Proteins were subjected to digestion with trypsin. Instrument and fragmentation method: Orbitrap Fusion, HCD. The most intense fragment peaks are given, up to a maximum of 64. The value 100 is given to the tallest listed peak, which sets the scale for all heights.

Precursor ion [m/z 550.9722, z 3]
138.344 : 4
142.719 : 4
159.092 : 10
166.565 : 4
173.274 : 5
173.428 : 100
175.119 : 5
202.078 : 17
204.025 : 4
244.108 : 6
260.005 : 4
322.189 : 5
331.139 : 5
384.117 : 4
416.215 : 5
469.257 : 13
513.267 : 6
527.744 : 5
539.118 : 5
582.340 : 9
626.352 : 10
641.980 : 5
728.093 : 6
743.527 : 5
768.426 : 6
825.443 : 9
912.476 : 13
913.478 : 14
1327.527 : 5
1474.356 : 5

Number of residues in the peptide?
Number of residues: 14.

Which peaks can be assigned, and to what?
immonium W (159.092), y1 (175.119), y2 (322.189), int SGW (331.139), b4 (416.215), y3 (469.257), b5 (513.267), y4 (582.340), b6 (626.352), y5 (768.426), y6 (825.443), y7 (912.476), y7 iso1 (913.478)

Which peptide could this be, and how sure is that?
#1 SAKEPLISGWLFFR: 99%

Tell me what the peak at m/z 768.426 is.
It is y5 at m/z 768.426: the last 5 residues (WLFFR), charge 1+.

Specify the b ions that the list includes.
b4, b5 and b6.